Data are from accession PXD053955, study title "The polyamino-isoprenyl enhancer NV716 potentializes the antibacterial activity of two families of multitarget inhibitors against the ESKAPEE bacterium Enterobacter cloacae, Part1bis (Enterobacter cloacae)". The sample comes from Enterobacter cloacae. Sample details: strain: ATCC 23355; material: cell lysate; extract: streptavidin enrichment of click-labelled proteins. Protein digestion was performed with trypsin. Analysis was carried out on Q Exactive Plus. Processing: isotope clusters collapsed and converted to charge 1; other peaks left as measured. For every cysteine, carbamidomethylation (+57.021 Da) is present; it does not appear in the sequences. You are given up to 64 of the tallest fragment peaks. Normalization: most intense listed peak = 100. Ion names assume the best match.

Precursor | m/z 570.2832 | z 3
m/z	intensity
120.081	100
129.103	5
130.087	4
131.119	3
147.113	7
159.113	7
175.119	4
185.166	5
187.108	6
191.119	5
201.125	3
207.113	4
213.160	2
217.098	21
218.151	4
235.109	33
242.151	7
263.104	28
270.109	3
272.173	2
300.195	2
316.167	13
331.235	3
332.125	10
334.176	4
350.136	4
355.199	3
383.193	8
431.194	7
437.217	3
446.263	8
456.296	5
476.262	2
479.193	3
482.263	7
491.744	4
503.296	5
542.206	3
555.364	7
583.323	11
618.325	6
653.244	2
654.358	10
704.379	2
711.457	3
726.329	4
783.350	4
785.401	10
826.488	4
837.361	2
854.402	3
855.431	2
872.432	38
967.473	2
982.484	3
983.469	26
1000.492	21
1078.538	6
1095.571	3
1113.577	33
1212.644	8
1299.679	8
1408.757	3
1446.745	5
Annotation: 147.113 y1+ +K | 218.151 y2+ +A | 331.235 y3+ +L | 446.263 y4+ +D | 583.323 y5+ +H | 654.358 y6+ +A | 785.401 y7+ +M | 872.432 y8+ +S | 1000.492 y9+ +Q | 1113.577 y10+ +L | 1212.644 y11+ +V | 1299.679 y12+ +S | 1446.745 y13+ +F | 263.104 b2+ +FD | 129.103 y1-H2O+ | 130.087 y1-NH3+ | 201.125 y2-NH3+ | 982.484 y9-H2O+ | 983.469 y9-NH3+ | 491.744 y9-H2O++ | 1095.571 y10-H2O+ | 479.193 b4-H2O+ | 235.109 a2+ | 159.113 int. SV-CO | 185.166 int. VL-CO | 187.108 int. SV | 213.160 int. VL | 242.151 int. LQ | 300.195 int. SVL | 316.167 int. FSV-H2O | 332.125 int. DFS-H2O | 334.176 int. FSV | 350.136 int. DFS | 437.217 int. AHDL | 120.081 immonium F
Putative peptide: FDFSVLQSMAHDLAK
Conf.: firm
Other contenders: nothing close
Modifications: none
Bond coverage: 13 of 14
Protein's organism: Enterobacter cloacae
Observed mass: 1707.828 Da
Residues whose order the peaks leave open: F1-D2